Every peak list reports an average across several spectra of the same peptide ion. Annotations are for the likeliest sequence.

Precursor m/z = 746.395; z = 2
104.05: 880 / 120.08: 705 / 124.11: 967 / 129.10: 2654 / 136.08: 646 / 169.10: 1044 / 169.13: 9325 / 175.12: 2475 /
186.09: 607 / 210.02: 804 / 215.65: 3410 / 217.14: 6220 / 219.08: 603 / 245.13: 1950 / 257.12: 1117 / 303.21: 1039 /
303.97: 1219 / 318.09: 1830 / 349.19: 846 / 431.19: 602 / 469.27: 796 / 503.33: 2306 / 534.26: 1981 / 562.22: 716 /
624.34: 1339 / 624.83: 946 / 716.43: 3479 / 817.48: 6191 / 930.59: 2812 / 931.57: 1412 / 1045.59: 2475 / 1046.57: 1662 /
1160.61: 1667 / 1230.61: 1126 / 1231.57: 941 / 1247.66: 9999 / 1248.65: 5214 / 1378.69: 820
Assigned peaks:
175.12  y1 +R
303.21  y2 +K
503.33  y4 +TV
716.43  y6 +NV
817.48  y7 +T
930.59  y8 +L
1045.59  y9 +D
1160.61  y10 +D
1247.66  y11 +S
624.34  y11²⁺
1378.69  y12 +M
245.13  b2 +LM
562.22  b5 +SDD
1230.61  y11-NH3
217.14  a2
219.08  internal MS
318.09  internal SDD
104.05  immonium M
624.83  y11²⁺ M+1
1248.65  y11 M+1
Ranking:
1) LMSDDLTNVTVKR: 99%
Mods: none; Molecular formula: C62H110N18O22S; Calculated mass: 1490.7763 Da; Intensity explained: 64%; Bond coverage: 10 of 12; Organism: Escherichia coli

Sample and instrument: Sample: Escherichia coli. These are HCD spectra.